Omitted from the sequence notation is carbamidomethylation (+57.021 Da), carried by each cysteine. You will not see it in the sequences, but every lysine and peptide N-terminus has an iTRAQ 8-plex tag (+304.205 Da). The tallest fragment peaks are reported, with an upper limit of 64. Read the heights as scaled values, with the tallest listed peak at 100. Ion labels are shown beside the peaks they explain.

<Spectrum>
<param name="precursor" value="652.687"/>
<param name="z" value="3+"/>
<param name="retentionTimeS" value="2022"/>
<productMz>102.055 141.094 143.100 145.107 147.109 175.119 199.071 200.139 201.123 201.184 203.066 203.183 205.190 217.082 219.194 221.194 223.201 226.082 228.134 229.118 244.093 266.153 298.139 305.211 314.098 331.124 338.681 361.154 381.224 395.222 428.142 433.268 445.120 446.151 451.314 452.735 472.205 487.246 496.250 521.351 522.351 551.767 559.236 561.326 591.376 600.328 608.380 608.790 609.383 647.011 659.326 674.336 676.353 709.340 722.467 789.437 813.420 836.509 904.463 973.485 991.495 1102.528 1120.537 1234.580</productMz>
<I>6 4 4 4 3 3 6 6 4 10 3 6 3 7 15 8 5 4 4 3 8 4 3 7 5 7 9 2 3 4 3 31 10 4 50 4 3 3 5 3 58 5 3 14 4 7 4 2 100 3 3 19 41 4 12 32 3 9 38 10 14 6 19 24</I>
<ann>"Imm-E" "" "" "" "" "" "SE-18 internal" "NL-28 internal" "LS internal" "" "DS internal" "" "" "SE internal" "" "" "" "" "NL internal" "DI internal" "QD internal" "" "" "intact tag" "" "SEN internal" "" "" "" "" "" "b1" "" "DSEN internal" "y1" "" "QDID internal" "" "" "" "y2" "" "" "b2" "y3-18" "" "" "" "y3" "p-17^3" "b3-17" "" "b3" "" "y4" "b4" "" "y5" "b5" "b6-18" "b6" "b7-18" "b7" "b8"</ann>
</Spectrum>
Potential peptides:
  QQDIDSENLSAK	99%
Mods: only the fixed ones
Theoretical neutral mass: 1955.0421 Da
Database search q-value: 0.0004
From protein: RCG36843 (Naa16, A6HTY9)
Position in protein: 579-590
Stretches of unproven order: none

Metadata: This sample is of Rattus rattus origin. Conditions of this sample: material: INS-1E insulinoma cells; strain: INS-1E. The peptides come from proteins digested with trypsin. Measured on LTQ Orbitrap Velos (HCD).